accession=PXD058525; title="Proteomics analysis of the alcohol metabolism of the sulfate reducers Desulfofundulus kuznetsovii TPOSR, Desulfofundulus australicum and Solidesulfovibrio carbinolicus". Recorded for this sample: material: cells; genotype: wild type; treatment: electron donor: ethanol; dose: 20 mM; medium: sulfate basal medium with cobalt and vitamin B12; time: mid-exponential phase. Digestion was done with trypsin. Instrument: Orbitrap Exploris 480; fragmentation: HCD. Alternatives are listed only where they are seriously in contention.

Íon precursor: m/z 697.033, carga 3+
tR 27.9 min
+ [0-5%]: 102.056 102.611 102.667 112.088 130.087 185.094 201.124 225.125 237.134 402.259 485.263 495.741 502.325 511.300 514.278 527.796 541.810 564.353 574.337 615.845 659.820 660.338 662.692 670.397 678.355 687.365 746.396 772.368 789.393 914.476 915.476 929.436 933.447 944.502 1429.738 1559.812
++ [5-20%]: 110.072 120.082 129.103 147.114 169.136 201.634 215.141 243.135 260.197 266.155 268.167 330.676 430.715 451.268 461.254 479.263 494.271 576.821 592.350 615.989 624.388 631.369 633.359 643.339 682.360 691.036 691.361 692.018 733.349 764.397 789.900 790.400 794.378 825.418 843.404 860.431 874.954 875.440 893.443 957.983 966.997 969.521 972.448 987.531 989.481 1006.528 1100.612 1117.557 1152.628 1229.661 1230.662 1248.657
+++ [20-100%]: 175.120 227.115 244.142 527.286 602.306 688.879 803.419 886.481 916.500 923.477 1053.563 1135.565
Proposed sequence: SRPVALFDTIEAEEEARR
Estimated probability: 99%
Modified residues: none | Formula: C89H145N27O31 | Calculated monoisotopic mass: 2088.0600 Da | Matched intensity: 52% | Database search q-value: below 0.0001 | Measured neutral mass: 2088.077 Da | Stretches of unproven order: S1-R2, A16-R17
Peak identities: [(175.120, "y1"), (402.259, "y3"), (201.634, "y3(2+)"), (266.155, "y4(2+)"), (660.338, "y5"), (330.676, "y5(2+)"), (789.393, "y6"), (860.431, "y7"), (430.715, "y7(2+)"), (989.481, "y8"), (602.306, "y10(2+)"), (659.820, "y11(2+)"), (733.349, "y12(2+)"), (789.900, "y13(2+)"), (825.418, "y14(2+)"), (874.954, "y15(2+)"), (923.477, "y16(2+)"), (615.989, "y16(3+)"), (244.142, "b2"), (511.300, "b5"), (624.388, "b6"), (886.481, "b8"), (987.531, "b9"), (494.271, "b9(2+)"), (1100.612, "b10"), (1229.661, "b11"), (1429.738, "b13"), (957.983, "b17(2+)"), (514.278, "y4-NH3"), (772.368, "y6-NH3"), (843.404, "y7-NH3"), (972.448, "y8-NH3"), (914.476, "y16-H2O(2+)"), (227.115, "b2-NH3"), (969.521, "b9-H2O"), (485.263, "b9-H2O(2+)"), (541.810, "b10-H2O(2+)"), (691.036, "prec-H2O(3+)"), (691.361, "prec-NH3(3+)"), (215.141, "int(TI)"), (268.167, "int(PVA)"), (102.056, "imm(E)"), (112.088, "imm(R-NH3)"), (120.082, "imm(F)"), (790.400, "y13(2+) M+1"), (1230.662, "b11 M+1")]
Apparently also in the isolation window: ELVHLGDELELK, charge 2, m/z 697.88; its peaks: y1 147.114, b2 243.135, y2 260.197, b4 479.263, y4 502.325, b5 592.350, y5 631.369, y6 746.396, b7 764.397, y7 803.419, b8 893.443, y8 916.500, b9 1006.528, y9 1053.563, b10 1135.565, y10 1152.628, b11 1248.657